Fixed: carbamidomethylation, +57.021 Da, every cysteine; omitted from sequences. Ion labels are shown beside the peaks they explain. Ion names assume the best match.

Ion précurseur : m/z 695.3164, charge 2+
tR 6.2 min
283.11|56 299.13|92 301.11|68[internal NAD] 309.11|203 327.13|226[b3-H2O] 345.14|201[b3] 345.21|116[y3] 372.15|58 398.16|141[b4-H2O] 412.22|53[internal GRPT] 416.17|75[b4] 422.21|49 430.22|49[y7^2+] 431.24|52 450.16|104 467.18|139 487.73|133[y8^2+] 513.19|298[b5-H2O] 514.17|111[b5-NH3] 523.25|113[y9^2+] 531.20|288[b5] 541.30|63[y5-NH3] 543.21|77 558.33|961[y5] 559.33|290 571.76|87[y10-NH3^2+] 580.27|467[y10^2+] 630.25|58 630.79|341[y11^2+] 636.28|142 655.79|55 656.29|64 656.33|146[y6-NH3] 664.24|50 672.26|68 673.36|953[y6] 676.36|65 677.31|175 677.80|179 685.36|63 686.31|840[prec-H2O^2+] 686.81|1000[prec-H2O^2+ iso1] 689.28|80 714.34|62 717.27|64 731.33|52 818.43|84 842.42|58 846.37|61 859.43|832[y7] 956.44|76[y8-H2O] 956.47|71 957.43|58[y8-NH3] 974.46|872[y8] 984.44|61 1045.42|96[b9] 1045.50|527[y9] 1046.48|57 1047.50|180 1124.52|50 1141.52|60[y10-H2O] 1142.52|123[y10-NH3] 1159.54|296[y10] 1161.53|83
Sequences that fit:
1. ETNADWDGRPTK: firm, 99%
Error: -9.9 ppm | Share of listed intensity explained: 76% | Bonds covered: 8 of 11 | Precursor neutral mass: 1388.618 Da

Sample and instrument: Proteolysis: trypsin. For these measurements the instrument was timsTOF Pro.